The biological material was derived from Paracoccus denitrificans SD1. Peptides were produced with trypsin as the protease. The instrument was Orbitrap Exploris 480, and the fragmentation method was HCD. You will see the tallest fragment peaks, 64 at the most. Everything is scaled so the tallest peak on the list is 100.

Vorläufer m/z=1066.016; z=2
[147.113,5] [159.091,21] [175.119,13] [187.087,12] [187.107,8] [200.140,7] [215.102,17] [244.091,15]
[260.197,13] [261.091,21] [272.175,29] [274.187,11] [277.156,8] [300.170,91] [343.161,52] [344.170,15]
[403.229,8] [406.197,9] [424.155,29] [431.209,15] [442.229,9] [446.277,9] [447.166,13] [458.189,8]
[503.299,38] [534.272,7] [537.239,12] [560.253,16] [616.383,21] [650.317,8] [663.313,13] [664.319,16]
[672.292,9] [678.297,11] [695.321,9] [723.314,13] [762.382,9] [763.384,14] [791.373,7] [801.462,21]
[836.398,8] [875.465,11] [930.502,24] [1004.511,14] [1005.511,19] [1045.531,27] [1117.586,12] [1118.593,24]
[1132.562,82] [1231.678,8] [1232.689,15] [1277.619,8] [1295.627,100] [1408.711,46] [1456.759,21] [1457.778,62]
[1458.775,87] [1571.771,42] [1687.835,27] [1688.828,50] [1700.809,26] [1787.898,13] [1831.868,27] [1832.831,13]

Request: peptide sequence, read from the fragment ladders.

For precursor m/z 1066.016 and charge 2+: neutral mass 2130.017 Da.

Reading from the C-terminal end, the y series starts at water plus a proton (19.018):
y1 147.113: +128.095 = K
y2 260.197: +113.084 = L/I
y3 446.277: +186.080 = W
y4 503.299: +57.022 = G
y5 616.383: +113.084 = L/I
y7 801.462: +185.079 = a gap that could be A + N, or G + Q
y8 930.502: +129.040 = E
y9 1045.531: +115.029 = D
y10 1132.562: +87.031 = S
y11 1295.627: +163.065 = Y
y12 1408.711: +113.084 = L/I
y13 1571.771: +163.060 = Y
y14 1700.809: +129.038 = E
y15 1831.868: +131.059 = M
Step from the last y ion to MH+: 299.16 = a gap that could be L/I + W

b series | from N-terminus | start H+ (1.007):
b2 300.170: +299.163 = a gap that could be L/I + W
b3 431.209: +131.039 = M
b4 560.253: +129.044 = E
b5 723.314: +163.061 = Y
b6 836.398: +113.084 = L/I

The steps fix {299.163}MEYLYSDE{185.079}LGWLK, where a mass stands for residues that they leave open. L stands for leucine or isoleucine, which have the same mass.

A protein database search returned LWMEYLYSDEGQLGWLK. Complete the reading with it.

LW accounts for the 299.163 gap (calc. 299.163).
GQ accounts for the 185.079 gap (calc. 185.080).
Calculated mass 2130.013 Da; observed 2130.017 Da.

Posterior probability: 0.99
Interpreted peaks:
y(1)	147.113
imm. W	159.091
y(2)	260.197
int. ME	261.091
a(2)	272.175
int. YL	277.156
b(2)	300.170
int. EYL	406.197
int. MEY	424.155
b(3)	431.209
y(3)	446.277
int. WME	447.166
y(4)	503.299
int. MEYL	537.239
b(4)	560.253
y(5)	616.383
a(5)	695.321
b(5)	723.314
y(7)	801.462
b(6)	836.398
y(8)	930.502
y(9)	1045.531
y(10)	1132.562
y(11)-H2O	1277.619
y(11)	1295.627
y(12)	1408.711
y(13)	1571.771
y(14)	1700.809
y(15)	1831.868
Likely co-fragmented peptide: VDQVDDPELLELVEMEVR/2 at m/z 1064.53, with y(1) 175.119, b(2) 215.102, y(2) 274.187, b(3) 343.161, y(3) 403.229, b(4) 442.229, y(4) 534.272, y(5) 663.313, y(6) 762.382, y(7) 875.465, y(8) 1004.511, y(9) 1117.586